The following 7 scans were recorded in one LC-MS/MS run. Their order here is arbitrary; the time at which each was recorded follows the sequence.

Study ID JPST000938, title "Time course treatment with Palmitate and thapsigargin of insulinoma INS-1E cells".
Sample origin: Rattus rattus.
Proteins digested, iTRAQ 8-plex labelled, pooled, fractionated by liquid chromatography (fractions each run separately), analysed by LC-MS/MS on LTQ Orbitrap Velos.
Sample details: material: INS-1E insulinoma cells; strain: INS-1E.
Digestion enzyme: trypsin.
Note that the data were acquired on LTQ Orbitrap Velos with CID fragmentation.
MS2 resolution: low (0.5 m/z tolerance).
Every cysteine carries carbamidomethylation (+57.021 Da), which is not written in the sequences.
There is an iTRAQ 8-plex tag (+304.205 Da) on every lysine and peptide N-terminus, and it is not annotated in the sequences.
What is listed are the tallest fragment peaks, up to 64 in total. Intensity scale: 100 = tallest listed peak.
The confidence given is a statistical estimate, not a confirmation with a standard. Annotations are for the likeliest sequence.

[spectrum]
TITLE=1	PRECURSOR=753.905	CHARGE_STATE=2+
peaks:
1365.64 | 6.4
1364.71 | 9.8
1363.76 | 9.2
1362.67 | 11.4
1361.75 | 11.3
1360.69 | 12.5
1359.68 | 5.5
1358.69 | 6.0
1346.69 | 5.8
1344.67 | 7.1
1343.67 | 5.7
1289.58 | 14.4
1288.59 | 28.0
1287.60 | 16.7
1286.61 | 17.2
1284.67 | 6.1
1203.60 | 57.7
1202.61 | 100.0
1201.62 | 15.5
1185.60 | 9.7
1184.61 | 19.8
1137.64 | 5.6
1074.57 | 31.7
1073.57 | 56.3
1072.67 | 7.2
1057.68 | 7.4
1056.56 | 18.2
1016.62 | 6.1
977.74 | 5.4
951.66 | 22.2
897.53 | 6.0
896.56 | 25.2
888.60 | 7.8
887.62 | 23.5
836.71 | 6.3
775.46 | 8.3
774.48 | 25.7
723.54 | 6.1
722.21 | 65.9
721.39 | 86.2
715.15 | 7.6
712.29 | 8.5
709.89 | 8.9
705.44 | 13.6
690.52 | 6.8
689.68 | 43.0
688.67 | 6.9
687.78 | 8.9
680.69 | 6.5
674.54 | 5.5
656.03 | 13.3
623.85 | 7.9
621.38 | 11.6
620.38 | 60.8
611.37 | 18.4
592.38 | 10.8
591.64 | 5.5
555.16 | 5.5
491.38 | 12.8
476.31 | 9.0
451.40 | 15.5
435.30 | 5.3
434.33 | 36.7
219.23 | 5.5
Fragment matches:
* 451.40 = y1 +K
* 611.37 = y2 +C
* 774.48 = y3 +Y
* 887.62 = y4 +I
* 1016.62 = y5 +E
* 1073.57 = y6 +G
* 434.33 = b1 +E
* 491.38 = b2 +G
* 620.38 = b3 +E
* 896.56 = b5 +IY
* 1056.56 = b6 +C
* 592.38 = a3
* 705.44 = a4
* 435.30 = b1 M+1
* 621.38 = b3 M+1
* 775.46 = y3 M+1
* 888.60 = y4 M+1
* 897.53 = b5 M+1
* 1057.68 = b6 M+1
* 1074.57 = y6 M+1
Peptide: EGEIYCK
P(correct): 0.99
RT (min): 29.6

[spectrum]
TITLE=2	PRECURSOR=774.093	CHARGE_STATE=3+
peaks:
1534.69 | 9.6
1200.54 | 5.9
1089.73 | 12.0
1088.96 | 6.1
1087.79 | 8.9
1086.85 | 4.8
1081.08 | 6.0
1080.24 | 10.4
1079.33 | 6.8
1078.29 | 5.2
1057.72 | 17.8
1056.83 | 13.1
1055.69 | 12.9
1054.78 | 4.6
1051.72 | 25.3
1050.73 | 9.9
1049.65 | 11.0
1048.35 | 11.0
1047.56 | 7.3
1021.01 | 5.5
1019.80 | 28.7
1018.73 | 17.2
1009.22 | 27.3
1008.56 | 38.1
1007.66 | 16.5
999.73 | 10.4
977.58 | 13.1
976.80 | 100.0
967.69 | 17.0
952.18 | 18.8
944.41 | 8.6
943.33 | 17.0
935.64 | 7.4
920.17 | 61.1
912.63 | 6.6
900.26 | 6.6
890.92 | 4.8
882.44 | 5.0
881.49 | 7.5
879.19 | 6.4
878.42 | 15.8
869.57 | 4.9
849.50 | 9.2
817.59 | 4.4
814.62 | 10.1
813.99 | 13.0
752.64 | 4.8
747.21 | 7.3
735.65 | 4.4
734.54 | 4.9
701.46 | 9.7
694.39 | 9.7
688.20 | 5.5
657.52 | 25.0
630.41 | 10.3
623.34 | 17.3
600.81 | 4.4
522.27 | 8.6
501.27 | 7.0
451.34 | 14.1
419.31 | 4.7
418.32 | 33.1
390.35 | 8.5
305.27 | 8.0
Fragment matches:
* 451.34 = y1 +K
* 522.27 = y2 +A
* 623.34 = y3 +T
* 752.64 = y4 +E
* 881.49 = y5 +E
* 1200.54 = y7 +YR
* 600.81 = y7²⁺
* 657.52 = y8²⁺ +L
* 813.99 = y11²⁺ +AIE
* 952.18 = y13²⁺ +M[Oxidation]E
* 418.32 = b1 +I
* 694.39 = b3 +M[Oxidation]E
* 1007.66 = b6 +AIE
* 849.50 = b11²⁺
* 900.26 = b12²⁺ +T
* 935.64 = b13²⁺ +A
* 734.54 = y4-H2O
* 869.57 = y12-H2O²⁺
* 390.35 = a1
* 878.42 = b5 or y12²⁺
* 419.31 = b1 M+1
* 882.44 = y5 M+1
Peptide: IM[Oxidation]EAIELYREETAK
P(correct): 0.99
RT (min): 56.9

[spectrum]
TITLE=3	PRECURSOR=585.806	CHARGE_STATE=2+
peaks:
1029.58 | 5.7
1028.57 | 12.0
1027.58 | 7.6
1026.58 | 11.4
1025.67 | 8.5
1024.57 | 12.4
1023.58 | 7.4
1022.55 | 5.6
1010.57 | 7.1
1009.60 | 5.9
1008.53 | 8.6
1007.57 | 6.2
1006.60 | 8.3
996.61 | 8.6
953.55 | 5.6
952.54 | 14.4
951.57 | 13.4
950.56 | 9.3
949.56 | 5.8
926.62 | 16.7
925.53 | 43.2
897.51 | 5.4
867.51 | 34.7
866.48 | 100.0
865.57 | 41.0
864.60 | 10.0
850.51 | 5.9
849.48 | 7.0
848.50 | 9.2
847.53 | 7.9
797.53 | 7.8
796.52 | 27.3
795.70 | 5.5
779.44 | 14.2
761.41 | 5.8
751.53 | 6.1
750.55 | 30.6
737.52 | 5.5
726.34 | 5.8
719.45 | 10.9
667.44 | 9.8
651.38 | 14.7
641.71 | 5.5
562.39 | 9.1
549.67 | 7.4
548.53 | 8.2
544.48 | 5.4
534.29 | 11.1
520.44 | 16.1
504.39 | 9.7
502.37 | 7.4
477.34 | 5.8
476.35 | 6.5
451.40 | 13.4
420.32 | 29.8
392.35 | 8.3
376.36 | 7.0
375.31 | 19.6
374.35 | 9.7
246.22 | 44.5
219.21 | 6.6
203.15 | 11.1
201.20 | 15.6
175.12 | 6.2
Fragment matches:
* 175.12 = y1 +R
* 246.22 = y2 +A
* 375.31 = y3 +E
* 504.39 = y4 +E
* 651.38 = y5 +F
* 779.44 = y6 +Q
* 392.35 = b1 +S
* 520.44 = b2 +Q
* 667.44 = b3 +F
* 796.52 = b4 +E
* 925.53 = b5 +E
* 996.61 = b6 +A
* 761.41 = y6-H2O
* 502.37 = b2-H2O
* 897.51 = a5
* 376.36 = y3 M+1
* 797.53 = b4 M+1
* 926.62 = b5 M+1
Peptide: SQFEEAR
P(correct): 0.99
RT (min): 15.4

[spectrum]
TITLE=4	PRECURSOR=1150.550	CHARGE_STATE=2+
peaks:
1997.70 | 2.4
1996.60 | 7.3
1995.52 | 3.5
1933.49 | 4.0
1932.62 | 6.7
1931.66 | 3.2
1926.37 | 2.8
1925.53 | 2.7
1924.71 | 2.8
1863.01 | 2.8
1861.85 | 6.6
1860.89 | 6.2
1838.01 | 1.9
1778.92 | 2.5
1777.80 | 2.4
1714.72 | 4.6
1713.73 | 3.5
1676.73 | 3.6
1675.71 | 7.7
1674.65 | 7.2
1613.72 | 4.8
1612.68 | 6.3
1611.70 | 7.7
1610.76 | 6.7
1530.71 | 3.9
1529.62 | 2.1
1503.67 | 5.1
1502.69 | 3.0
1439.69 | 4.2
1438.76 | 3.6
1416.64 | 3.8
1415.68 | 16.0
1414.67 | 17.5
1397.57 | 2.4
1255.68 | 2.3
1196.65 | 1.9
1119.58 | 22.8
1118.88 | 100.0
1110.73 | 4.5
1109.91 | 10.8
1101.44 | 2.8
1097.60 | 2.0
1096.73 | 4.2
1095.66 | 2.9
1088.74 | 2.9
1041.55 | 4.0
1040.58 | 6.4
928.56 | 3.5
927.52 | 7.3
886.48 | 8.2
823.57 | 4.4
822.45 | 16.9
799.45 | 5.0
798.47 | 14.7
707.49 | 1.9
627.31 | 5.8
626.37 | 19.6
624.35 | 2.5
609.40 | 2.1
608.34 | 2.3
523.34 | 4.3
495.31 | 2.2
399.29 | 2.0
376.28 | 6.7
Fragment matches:
* 399.29 = y3 +SHR
* 626.37 = y5 +QV
* 798.47 = y7 +GD
* 927.52 = y8 +E
* 1040.58 = y9 +L
* 1414.67 = y12 +CIT
* 1529.62 = y13 +D
* 1777.80 = y15 +TM[Oxidation]
* 376.28 = b1 +A
* 523.34 = b2 +F
* 624.35 = b3 +T
* 886.48 = b5 +M[Oxidation]D
* 1502.69 = b10
* 608.34 = y5-H2O
* 495.31 = a2
* 627.31 = y5 M+1
* 799.45 = y7 M+1
* 928.56 = y8 M+1
* 1041.55 = y9 M+1
* 1415.68 = y12 M+1
* 1778.92 = y15 M+1
Peptide: AFTM[Oxidation]DCITLEGDQVSHR
P(correct): 0.99
RT (min): 44.0

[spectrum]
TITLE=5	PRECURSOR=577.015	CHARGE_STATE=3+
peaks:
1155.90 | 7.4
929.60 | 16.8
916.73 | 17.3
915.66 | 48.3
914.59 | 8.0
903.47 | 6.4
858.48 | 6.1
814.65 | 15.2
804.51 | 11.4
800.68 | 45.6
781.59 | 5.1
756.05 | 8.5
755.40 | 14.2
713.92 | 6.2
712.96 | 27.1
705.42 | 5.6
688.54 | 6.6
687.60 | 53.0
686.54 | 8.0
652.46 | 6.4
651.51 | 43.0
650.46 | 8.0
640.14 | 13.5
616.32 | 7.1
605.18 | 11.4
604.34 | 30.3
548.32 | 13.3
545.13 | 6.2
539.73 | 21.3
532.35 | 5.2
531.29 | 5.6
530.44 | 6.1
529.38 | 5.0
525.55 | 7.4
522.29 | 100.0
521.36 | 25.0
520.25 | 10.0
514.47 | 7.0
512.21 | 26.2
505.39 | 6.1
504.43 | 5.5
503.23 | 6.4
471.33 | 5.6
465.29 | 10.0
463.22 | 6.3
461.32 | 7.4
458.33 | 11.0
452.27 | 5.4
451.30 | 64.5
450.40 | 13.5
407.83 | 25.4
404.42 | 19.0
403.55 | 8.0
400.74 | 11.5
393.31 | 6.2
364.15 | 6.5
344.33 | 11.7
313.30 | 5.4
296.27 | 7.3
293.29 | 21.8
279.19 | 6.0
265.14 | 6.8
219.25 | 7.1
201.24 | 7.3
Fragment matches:
* 451.30 = y1 +K
* 651.51 = y3 +EA
* 814.65 = y4 +Y
* 407.83 = y4²⁺
* 929.60 = y5 +D
* 465.29 = y5²⁺
* 1155.90 = y7 +LL
* 404.42 = b1 +V
* 461.32 = b2 +G
* 687.60 = b4 +LL
* 344.33 = b4²⁺
* 800.68 = b5 +L
* 400.74 = b5²⁺
* 915.66 = b6 +D
* 458.33 = b6²⁺
* 539.73 = b7²⁺ +Y
* 604.34 = b8²⁺ +E
* 640.14 = b9²⁺ +A
* 505.39 = y2-NH3
* 522.29 = y6²⁺ or y2
* 452.27 = y1 M+1
* 652.46 = y3 M+1
* 688.54 = b4 M+1
* 916.73 = b6 M+1
Peptide: VGLLLDYEAK
P(correct): 0.99
RT (min): 56.4

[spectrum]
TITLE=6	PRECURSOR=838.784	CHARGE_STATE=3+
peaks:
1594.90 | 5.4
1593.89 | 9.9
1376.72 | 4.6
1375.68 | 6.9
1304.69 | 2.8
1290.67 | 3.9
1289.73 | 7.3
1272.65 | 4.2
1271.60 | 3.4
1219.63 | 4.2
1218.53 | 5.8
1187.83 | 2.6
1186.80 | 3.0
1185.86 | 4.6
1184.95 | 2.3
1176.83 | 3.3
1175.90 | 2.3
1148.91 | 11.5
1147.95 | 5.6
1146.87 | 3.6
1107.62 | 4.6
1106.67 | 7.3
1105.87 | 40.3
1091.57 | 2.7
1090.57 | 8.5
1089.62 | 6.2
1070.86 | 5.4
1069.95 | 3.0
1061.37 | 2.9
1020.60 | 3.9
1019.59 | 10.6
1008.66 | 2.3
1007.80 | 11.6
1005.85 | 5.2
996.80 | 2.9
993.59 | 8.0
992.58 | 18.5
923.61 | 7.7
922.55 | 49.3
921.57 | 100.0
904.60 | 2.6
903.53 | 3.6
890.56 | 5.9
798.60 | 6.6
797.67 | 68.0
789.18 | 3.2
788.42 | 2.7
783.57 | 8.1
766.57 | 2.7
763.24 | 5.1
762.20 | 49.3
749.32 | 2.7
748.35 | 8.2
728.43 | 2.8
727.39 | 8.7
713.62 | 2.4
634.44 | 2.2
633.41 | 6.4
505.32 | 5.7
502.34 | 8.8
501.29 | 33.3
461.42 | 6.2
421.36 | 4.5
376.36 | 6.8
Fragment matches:
* 501.29 = y5
* 727.39 = y7 +PE
* 921.57 = y9 +PP
* 461.42 = y9²⁺
* 992.58 = y10 +A
* 748.35 = y12²⁺ +AK
* 376.36 = b1 +A
* 505.32 = b2 +E
* 633.41 = b3 +Q
* 890.56 = b5 +EQ
* 1019.59 = b6 +E
* 1090.57 = b7 +A
* 762.20 = b8²⁺ +K
* 1593.89 = b9 +A
* 797.67 = b9²⁺
* 1007.80 = b13²⁺
* 903.53 = y9-H2O
* 502.34 = y5 M+1
* 634.44 = b3 M+1
* 728.43 = y7 M+1
* 904.60 = y9-H2O M+1
* 922.55 = y9 M+1
* 993.59 = y10 M+1
* 1020.60 = b6 M+1
* 1091.57 = b7 M+1
* 1594.90 = b9 M+1
Peptide: AEQEQEAKAPPPEPGATR
P(correct): 0.99
RT (min): 17.3

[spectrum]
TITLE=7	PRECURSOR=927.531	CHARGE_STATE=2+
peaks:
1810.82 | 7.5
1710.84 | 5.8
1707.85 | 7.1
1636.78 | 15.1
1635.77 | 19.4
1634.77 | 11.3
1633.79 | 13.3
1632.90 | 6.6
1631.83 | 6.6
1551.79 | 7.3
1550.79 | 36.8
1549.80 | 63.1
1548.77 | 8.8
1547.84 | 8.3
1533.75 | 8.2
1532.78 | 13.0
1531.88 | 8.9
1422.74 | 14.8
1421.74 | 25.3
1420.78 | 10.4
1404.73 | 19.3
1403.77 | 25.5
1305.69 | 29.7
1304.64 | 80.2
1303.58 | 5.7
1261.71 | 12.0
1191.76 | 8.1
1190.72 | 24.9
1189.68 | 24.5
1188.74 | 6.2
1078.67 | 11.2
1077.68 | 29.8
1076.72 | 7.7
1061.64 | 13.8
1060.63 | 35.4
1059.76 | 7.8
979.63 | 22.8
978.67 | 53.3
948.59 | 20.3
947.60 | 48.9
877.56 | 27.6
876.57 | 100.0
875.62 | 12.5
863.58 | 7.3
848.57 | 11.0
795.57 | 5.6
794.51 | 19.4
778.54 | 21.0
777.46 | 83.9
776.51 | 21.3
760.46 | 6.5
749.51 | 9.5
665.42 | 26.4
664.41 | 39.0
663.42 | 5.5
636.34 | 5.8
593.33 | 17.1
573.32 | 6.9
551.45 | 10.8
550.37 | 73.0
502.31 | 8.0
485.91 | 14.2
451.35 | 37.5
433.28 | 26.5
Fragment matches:
* 451.35 = y1 +K
* 550.37 = y2 +V
* 665.42 = y3 +D
* 794.51 = y4 +E
* 978.67 = y6 +AL
* 1077.68 = y7 +V
* 1190.72 = y8 +L
* 1261.71 = y9 +A
* 1421.74 = y10 +C
* 433.28 = b1 +Q
* 593.33 = b2 +C
* 664.41 = b3 +A
* 777.46 = b4 +L
* 876.57 = b5 +V
* 947.60 = b6 +A
* 1060.63 = b7 +L
* 1189.68 = b8 +E
* 1304.64 = b9 +D
* 1403.77 = b10 +V
* 776.51 = y4-H2O
* 1059.76 = y7-H2O
* 760.46 = b4-NH3
* 636.34 = a3
* 749.51 = a4
* 551.45 = y2 M+1
* 778.54 = b4 M+1
* 795.57 = y4 M+1
* 877.56 = b5 M+1
* 948.59 = b6 M+1
* 979.63 = y6 M+1
* 1061.64 = b7 M+1
* 1078.67 = y7 M+1
* 1191.76 = y8 M+1
* 1305.69 = b9 M+1
* 1404.73 = b10 M+1
* 1422.74 = y10 M+1
Peptide: QCALVALEDVK
P(correct): 0.99
RT (min): 50.8